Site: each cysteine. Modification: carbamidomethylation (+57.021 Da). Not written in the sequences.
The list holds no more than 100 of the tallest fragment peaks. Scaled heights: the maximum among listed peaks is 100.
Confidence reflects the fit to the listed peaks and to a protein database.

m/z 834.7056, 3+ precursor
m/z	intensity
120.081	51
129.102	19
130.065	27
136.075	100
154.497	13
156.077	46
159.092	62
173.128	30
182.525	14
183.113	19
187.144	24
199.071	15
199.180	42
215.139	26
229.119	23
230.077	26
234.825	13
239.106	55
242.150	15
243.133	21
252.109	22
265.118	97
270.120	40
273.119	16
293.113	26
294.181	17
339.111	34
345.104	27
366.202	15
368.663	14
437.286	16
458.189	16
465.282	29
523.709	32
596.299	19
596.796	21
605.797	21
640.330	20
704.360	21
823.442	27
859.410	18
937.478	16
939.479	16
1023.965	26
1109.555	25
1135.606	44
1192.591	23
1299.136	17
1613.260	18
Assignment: EYYSEADASHCIHQILESVNH (85%)
Mods: only the fixed ones | Calculated monoisotopic mass: 2501.0918 Da | Precursor mass error: +1.3 ppm | Intensity explained: 24% | Bonds covered: 3 of 20 | Measured neutral mass: 2501.095 Da | Residues whose order the peaks leave open: E1-Y2, Y3-V19
Annotation:
- y1, 156.077
- y2, 270.120
- b2, 293.113
- y2-H2O, 252.109
- a2, 265.118
- immonium Y, 136.075

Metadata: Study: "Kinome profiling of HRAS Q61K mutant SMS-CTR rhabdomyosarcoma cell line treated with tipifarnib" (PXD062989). The sample is from Homo sapiens. Recorded for this sample: strain: SMS-CTR; material: rhabdomyosarcoma cell line; genotype: HRAS Q61K mutant; extract: multiplexed kinase inhibitor bead enrichment. enzyme=trypsin. MS/MS on Q Exactive HF, fragmentation by HCD.